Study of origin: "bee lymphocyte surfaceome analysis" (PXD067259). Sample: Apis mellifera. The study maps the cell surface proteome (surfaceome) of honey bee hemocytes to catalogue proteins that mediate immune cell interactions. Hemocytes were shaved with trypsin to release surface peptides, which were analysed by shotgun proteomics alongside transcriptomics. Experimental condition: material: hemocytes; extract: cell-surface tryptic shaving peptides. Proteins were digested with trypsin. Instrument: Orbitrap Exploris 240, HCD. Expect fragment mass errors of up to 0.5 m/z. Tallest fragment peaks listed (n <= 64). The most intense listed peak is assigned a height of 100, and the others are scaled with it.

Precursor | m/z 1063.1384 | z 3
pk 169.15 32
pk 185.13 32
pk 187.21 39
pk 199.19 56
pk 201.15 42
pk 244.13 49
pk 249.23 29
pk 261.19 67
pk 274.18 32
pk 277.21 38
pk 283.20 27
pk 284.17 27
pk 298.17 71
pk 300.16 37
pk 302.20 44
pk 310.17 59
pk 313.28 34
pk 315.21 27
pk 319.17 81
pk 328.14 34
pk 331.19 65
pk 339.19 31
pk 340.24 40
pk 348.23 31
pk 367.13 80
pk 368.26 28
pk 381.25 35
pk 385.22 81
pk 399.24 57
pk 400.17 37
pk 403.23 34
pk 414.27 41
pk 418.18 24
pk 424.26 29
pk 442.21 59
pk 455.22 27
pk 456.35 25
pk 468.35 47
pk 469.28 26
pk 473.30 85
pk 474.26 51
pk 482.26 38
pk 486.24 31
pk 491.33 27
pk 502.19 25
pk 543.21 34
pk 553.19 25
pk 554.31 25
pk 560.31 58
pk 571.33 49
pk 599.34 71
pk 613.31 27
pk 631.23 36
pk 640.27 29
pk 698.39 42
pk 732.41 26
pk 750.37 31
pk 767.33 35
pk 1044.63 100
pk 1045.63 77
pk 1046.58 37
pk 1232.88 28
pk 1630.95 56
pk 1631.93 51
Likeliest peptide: (-17.03)-QESGGESPAETAEVTTPTEASTPNTATSPDNK [90%]
Modifications: cyclisation to pyroglutamate on the N-terminus; Formula: C129H203N35O59; Error: -0.8 ppm; Backbone bonds with an ion: 11 of 31; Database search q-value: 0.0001; Protein: Fibrous sheath CABYR-binding protein-like (LOC113218723, A0A7M7L314); Residues: 88-119; Taxon: Apis mellifera; Order taken from the database: Q1-S3, S7-T16, P17-T22, P23-T25, P29-D30, N31-K32
Peaks accounted for:
m/z 261.19: y2
m/z 300.16: a3
m/z 310.17: b3-H2O
m/z 328.14: b3
m/z 331.19: y6²⁺
m/z 385.22: b4
m/z 424.26: b5-H2O
m/z 442.21: b5
m/z 455.22: y4-H2O
m/z 473.30: y4
m/z 553.19: b6-H2O
m/z 560.31: y5
m/z 571.33: b6
m/z 640.27: b7-H2O
m/z 732.41: y7
m/z 1044.63: y10
m/z 1045.63: y10 13C
m/z 1630.95: y16
m/z 1631.93: y16 13C